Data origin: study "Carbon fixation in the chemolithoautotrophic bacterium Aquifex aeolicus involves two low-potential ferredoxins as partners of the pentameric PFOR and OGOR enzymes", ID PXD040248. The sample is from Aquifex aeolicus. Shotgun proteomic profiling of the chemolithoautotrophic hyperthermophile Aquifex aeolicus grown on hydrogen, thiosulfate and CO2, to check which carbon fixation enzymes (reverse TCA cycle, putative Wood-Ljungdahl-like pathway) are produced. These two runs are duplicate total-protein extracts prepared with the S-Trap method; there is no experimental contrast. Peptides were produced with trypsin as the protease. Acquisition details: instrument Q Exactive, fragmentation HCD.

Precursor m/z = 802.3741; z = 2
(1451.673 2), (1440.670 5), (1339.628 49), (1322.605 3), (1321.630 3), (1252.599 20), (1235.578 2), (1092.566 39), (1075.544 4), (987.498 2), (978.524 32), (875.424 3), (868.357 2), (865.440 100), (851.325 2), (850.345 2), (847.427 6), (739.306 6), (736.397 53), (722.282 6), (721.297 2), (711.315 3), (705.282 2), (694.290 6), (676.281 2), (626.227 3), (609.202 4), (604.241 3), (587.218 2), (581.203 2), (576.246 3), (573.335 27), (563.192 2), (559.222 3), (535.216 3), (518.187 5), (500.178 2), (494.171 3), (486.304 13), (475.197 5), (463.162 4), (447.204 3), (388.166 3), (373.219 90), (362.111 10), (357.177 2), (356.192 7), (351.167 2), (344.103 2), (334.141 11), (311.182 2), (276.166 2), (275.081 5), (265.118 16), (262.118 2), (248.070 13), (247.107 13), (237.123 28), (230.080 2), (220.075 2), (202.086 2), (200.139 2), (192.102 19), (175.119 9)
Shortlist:
* YTSC(+57.02)NIEYSIPTR	0.99
Mods: carbamidomethylation on C4; Error: -0.7 ppm; Explained intensity: 89%; Bonds covered: 12 of 12; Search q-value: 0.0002; Observed mass: 1602.734 Da; Termini: one end was not made by the enzyme; Residues whose order the peaks leave open: none
Interpreted peaks: {"175.119": "y1+", "276.166": "y2+", "373.219": "y3+", "486.304": "y4+", "573.335": "y5+", "736.397": "y6+", "865.440": "y7+", "978.524": "y8+", "1092.566": "y9+", "1252.599": "y10+", "1339.628": "y11+", "1440.670": "y12+", "265.118": "b2+", "626.227": "b5+", "739.306": "b6+", "868.357": "b7+", "356.192": "y3-NH3+", "847.427": "y7-H2O+", "1075.544": "y9-NH3+", "1235.578": "y10-NH3+", "1321.630": "y11-H2O+", "1322.605": "y11-NH3+", "247.107": "b2-H2O+", "334.141": "b3-H2O+", "494.171": "b4-H2O+", "609.202": "b5-NH3+", "721.297": "b6-H2O+", "722.282": "b6-NH3+", "850.345": "b7-H2O+", "851.325": "b7-NH3+", "237.123": "a2+", "711.315": "a6+", "220.075": "SC(+57.02)-CO internal", "248.070": "SC(+57.02) internal", "275.081": "C(+57.02)N internal", "344.103": "SC(+57.02)N-H2O internal", "357.177": "NIE internal", "362.111": "SC(+57.02)N internal", "388.166": "C(+57.02)NI internal", "463.162": "TSC(+57.02)N internal", "475.197": "SC(+57.02)NI internal"}